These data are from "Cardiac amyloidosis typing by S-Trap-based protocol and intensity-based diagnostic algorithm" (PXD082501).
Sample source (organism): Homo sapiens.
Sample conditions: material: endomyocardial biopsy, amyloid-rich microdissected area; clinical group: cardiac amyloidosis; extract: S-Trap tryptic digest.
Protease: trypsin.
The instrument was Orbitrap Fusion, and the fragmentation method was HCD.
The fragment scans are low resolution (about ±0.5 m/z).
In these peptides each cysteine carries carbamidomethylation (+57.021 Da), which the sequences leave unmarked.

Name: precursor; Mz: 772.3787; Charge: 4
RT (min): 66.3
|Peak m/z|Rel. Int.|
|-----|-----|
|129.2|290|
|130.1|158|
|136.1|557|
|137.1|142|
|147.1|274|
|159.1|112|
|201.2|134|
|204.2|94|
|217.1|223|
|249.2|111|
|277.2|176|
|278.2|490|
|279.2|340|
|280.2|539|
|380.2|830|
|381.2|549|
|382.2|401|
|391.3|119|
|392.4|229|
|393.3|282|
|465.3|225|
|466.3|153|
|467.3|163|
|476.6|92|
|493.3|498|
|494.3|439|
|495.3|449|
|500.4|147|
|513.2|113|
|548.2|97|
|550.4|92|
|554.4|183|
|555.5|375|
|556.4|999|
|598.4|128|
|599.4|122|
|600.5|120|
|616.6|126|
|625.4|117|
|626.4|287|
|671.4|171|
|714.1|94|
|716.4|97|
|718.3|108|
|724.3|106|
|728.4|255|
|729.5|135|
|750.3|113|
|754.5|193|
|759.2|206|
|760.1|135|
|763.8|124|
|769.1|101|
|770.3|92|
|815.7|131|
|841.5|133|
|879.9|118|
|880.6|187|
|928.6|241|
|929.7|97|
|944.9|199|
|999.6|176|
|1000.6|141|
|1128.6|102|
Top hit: K[Methyl]QLEAEKM[Oxidation]ELQSALEEAEASLEHEEGK - tentative; KQLEAEK[Methyl]M[Oxidation]ELQSALEEAEASLEHEEGK - speculative; KQLE[Methyl]AEKM[Oxidation]ELQSALEEAEASLEHEEGK - speculative
Same sequence; the site is what is uncertain.
Precursor neutral mass: 3085.486 Da
Annotation (top candidate):
129.2: y1-H2O
136.1: b2 2+
147.1: y1
204.2: y2
513.2: b4
548.2: y15 3+
728.4: y6
759.2: b13 2+
815.7: b14 2+
841.5: y7 or b7
879.9: b15 2+
928.6: y8
929.7: y8 M+1
944.9: b16 2+
999.6: y9
1000.6: y9 M+1
1128.6: y10